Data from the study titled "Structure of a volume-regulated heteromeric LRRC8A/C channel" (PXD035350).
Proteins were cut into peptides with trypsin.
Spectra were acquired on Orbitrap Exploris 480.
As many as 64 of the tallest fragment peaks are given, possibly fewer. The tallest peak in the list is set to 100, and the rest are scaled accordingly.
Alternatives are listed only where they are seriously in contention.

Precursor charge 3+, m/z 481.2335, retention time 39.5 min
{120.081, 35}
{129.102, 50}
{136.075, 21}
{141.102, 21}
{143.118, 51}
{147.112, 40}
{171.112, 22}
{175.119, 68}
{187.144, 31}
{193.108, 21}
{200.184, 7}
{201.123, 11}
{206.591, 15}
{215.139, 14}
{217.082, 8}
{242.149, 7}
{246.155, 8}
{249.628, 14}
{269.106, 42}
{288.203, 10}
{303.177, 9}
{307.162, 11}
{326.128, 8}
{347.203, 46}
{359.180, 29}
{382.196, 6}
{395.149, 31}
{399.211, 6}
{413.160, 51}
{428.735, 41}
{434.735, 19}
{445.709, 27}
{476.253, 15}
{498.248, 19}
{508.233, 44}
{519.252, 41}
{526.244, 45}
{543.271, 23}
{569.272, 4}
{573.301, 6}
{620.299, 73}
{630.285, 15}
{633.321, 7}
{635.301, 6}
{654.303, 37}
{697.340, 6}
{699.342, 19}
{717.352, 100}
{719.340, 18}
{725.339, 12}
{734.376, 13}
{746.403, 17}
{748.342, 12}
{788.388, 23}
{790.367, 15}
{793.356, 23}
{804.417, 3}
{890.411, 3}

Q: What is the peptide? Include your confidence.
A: HMGSIQAPTGDTAR (prob. 0.99)

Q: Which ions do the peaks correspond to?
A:
| m/z | ion |
|---|---|
| 175.119 | y1 +R |
| 246.155 | y2 +A |
| 347.203 | y3 +T |
| 519.252 | y5 +GD |
| 620.299 | y6 +T |
| 717.352 | y7 +P |
| 359.180 | y7^2 |
| 788.388 | y8 +A |
| 269.106 | b2 +HM |
| 326.128 | b3 +G |
| 413.160 | b4 +S |
| 526.244 | b5 +I |
| 654.303 | b6 +Q |
| 725.339 | b7 +A |
| 699.342 | y7-H2O |
| 395.149 | b4-H2O |
| 508.233 | b5-H2O |
| 498.248 | a5 |
| 697.340 | a7 |
| 201.123 | SI internal |
| 217.082 | DT internal |
| 242.149 | IQ internal |

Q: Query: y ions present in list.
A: y1, y2, y3, y5, y6, y7 and y8.

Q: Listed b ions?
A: b2, b3, b4, b5, b6 and b7.

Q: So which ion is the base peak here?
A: The signal at m/z 717.352 is annotated y7: the last 7 residues (PTGDTAR), charge 1+.